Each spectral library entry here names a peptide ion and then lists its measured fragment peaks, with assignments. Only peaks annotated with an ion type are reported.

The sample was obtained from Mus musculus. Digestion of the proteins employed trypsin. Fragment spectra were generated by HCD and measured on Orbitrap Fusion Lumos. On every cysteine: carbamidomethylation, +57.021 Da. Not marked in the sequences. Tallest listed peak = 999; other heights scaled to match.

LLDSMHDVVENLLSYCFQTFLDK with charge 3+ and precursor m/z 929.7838
1) 199.180 / 264 "a2+"
2) 227.175 / 208 "b2+"
3) 262.139 / 288 "y2+"
4) 314.203 / 206 "a3+"
5) 560.277 / 263 "b5+"
6) 570.274 / 250 "b10++"
7) 623.338 / 381 "y5+"
8) 751.403 / 267 "y6+"
9) 898.462 / 504 "y7+"
10) 911.427 / 555 "b8+"
11) 1010.494 / 427 "b9+"
12) 1058.483 / 350 "y8+"
13) 1139.545 / 431 "b10+"
14) 1253.583 / 736 "b11+"
15) 1308.589 / 899 "y10+"
16) 1309.594 / 999 "y10+ M+1"
17) 1366.667 / 454 "b12+"
18) 1367.673 / 500 "b12+ M+1"
19) 1421.676 / 306 "y11+"
20) 1422.681 / 369 "y11+ M+1"
Reliability: 99%

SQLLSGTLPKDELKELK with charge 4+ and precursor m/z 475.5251
1) 173.128 / 94 "int LS-CO"
2) 187.144 / 82 "int TL-CO"
3) 197.128 / 66 "int TL-H2O"
4) 199.071 / 91 "b2-NH3+"
5) 199.180 / 520 "int LL-CO"
6) 201.123 / 76 "int LS"
7) 215.139 / 64 "int TL"
8) 216.098 / 702 "b2+"
9) 226.155 / 127 "int PK"
10) 227.175 / 114 "int LL"
11) 228.098 / 110 "int SGT-H2O"
12) 242.186 / 63 "y2-H2O+"
13) 246.108 / 185 "int SGT"
14) 260.197 / 301 "y2+"
15) 315.713 / 112 "y5++"
16) 329.182 / 81 "b3+"
17) 341.182 / 169 "int PKD"
18) 359.193 / 75 "int LSGT"
19) 367.217 / 54 "y9+++"
20) 371.229 / 108 "y3-H2O+"
21) 389.239 / 59 "y3+"
22) 470.224 / 54 "int PKDE"
23) 486.612 / 56 "y13+++"
24) 486.946 / 70 "y13+++ M+1"
25) 501.795 / 73 "y8++"
26) 517.335 / 89 "y4+"
27) 541.317 / 81 "y9-H2O++"
28) 550.322 / 649 "y9++"
29) 583.310 / 83 "int PKDEL"
30) 606.865 / 126 "y10++"
31) 630.418 / 74 "y5+"
32) 685.899 / 228 "y12++"
33) 711.402 / 84 "int PKDELK"
34) 720.409 / 122 "y13-H2O++"
35) 720.910 / 129 "y13-H2O++ M+1"
36) 729.414 / 999 "y13++"
37) 759.458 / 58 "y6+"
38) 785.956 / 268 "y14++"
39) 874.488 / 230 "y7+"
40) 1002.582 / 61 "y8+"
41) 1099.636 / 529 "y9+"
Reliability: 99%

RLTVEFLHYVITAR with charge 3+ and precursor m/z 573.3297
1) 175.119 / 172 "y1+"
2) 246.156 / 215 "y2+"
3) 347.205 / 84 "y3+"
4) 430.242 / 224 "y7++"
5) 442.279 / 92 "y4-H2O+"
6) 460.288 / 238 "y4+"
7) 498.785 / 481 "b8++"
8) 559.355 / 492 "y5+"
9) 580.317 / 174 "b9++"
10) 599.351 / 210 "b5+"
11) 722.419 / 804 "y6+"
12) 746.421 / 445 "b6+"
13) 831.508 / 239 "a7+"
14) 859.496 / 999 "b7+"
Reliability: 99%

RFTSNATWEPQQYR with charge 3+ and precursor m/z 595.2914
1) 159.092 / 318 "Imm-W"
2) 175.119 / 73 "y1+"
3) 260.139 / 22 "int TW-CO"
4) 288.134 / 41 "int TW"
5) 316.129 / 38 "int WE"
6) 337.667 / 23 "y5-NH3++"
7) 338.182 / 46 "y2+"
8) 339.170 / 22 "b6++"
9) 346.180 / 227 "y5++"
10) 354.176 / 25 "int PQQ"
11) 389.696 / 31 "b7++"
12) 466.240 / 63 "y3+"
13) 473.730 / 72 "b8-H2O++"
14) 492.256 / 26 "b4+"
15) 577.275 / 23 "y4-NH3+"
16) 606.299 / 165 "b5+"
17) 649.342 / 91 "a6+"
18) 674.326 / 24 "y5-NH3+"
19) 677.336 / 213 "b6+"
20) 691.351 / 999 "y5+"
21) 750.389 / 70 "a7+"
22) 760.373 / 202 "b7-H2O+"
23) 778.383 / 349 "b7+"
24) 802.383 / 55 "y6-H2O+"
25) 820.393 / 230 "y6+"
26) 936.462 / 65 "a8+"
27) 964.456 / 165 "b8+"
28) 1006.473 / 204 "y7+"
29) 1065.510 / 41 "a9+"
30) 1093.505 / 135 "b9+"
31) 1107.521 / 35 "y8+"
Reliability: 90%

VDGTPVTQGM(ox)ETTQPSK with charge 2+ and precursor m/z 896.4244
1) 147.113 / 40 "y1+"
2) 169.133 / 93 "int PV-CO"
3) 197.128 / 74 "int PV"
4) 215.103 / 66 "b2+"
5) 230.113 / 23 "int TQ"
6) 234.144 / 39 "y2+"
7) 272.124 / 73 "b3+"
8) 274.104 / 39 "int DGT"
9) 280.165 / 23 "int TPV-H2O"
10) 298.176 / 67 "int TPV"
11) 309.156 / 36 "int TQP-H2O"
12) 313.188 / 28 "y3-H2O+"
13) 327.166 / 112 "int TQP"
14) 331.197 / 523 "y3+"
15) 345.176 / 62 "a4+"
16) 355.161 / 93 "b4-H2O+"
17) 373.172 / 149 "b4+"
18) 426.236 / 34 "int PVTQ"
19) 442.229 / 45 "y4-NH3+"
20) 452.216 / 34 "b5-H2O+"
21) 459.256 / 37 "y4+"
22) 470.224 / 64 "b5+"
23) 483.256 / 23 "int PVTQG"
24) 551.281 / 55 "b6-H2O+"
25) 560.302 / 61 "y5+"
26) 569.293 / 60 "b6+"
27) 612.282 / 72 "y11++"
28) 652.326 / 32 "b7-H2O+"
29) 661.350 / 50 "y6+"
30) 678.344 / 116 "y13-CH4SO++"
31) 701.338 / 101 "y13-H2O++"
32) 710.342 / 999 "y13++"
33) 760.864 / 26 "y14++"
34) 780.381 / 54 "b8-H2O+"
35) 780.871 / 41 "y15-NH3++"
36) 789.374 / 29 "y15++"
37) 790.394 / 52 "y7+"
38) 798.401 / 35 "b8+"
39) 887.416 / 56 "p-H2O++"
40) 887.917 / 77 "p-NH3++"
41) 930.450 / 71 "y9-CH4SO+"
42) 937.430 / 45 "y8+"
43) 994.451 / 356 "y9+"
44) 1105.483 / 64 "y10-NH3+"
45) 1122.508 / 189 "y10+"
46) 1159.557 / 107 "y11-CH4SO+"
47) 1206.536 / 27 "y11-NH3+"
48) 1223.555 / 491 "y11+"
49) 1322.625 / 72 "y12+"
50) 1355.676 / 156 "y13-CH4SO+"
51) 1401.658 / 31 "y13-H2O+"
52) 1419.675 / 560 "y13+"
53) 1443.634 / 35 "b14-H2O+"
54) 1444.639 / 51 "b14-H2O+ M+1"
Reliability: 99%